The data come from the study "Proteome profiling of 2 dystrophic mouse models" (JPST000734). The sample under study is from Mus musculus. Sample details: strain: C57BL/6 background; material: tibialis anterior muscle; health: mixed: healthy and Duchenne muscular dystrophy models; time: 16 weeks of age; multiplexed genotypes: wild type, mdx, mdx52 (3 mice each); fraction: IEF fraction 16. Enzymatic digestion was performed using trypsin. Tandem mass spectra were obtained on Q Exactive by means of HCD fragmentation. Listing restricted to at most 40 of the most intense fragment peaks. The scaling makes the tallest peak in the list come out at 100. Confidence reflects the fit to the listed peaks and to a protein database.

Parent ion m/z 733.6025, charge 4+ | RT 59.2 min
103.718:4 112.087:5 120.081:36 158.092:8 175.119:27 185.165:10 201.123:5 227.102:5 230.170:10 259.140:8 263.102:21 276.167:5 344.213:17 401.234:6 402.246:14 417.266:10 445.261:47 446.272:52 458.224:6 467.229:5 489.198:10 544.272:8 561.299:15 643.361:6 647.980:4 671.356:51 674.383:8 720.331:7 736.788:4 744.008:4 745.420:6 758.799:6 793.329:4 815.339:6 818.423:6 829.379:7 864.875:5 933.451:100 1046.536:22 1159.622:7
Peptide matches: unknown
Precursor neutral mass: 2930.381 Da